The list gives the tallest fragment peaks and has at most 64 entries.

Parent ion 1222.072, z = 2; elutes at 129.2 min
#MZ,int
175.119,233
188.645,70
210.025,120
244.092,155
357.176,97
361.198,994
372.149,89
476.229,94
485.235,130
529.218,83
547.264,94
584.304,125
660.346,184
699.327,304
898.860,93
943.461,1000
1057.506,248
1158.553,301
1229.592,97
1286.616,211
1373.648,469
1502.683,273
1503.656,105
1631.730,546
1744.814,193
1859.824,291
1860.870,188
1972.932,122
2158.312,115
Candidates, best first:
  VAGDQLDIEESGATNPGELADWR (99%)
PTMs: none
Elemental formula: C103H159N29O40
Calculated mass: 2442.1299 Da
Intensity explained: 87%
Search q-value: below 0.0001
Protein's organism: Leishmania tarentolae
Stretches of unproven order: V1-Q5, P16-E18
Peak identities: 943.46 (y8); 361.20 (y2); 1631.73 (y15); 1373.65 (y13); 699.33 (b7); 1158.55 (y10); 1859.82 (y17); 1502.68 (y14); 1057.51 (y9); 175.12 (y1); 1286.62 (y12); 1744.81 (y16); 660.35 (y5); 244.09 (int DQ); 584.30 (b6); 1972.93 (y18); 1229.59 (y11); 357.18 (int DQL); 547.26 (y4); 476.23 (y3); 372.15 (int AGDQ)

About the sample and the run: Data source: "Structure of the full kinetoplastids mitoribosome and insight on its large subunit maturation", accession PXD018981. The study's record names Leishmania tarentolae and Trypanosoma cruzi cruzi. The digestion used trypsin. Tandem mass spectra were obtained on Q Exactive by means of HCD fragmentation.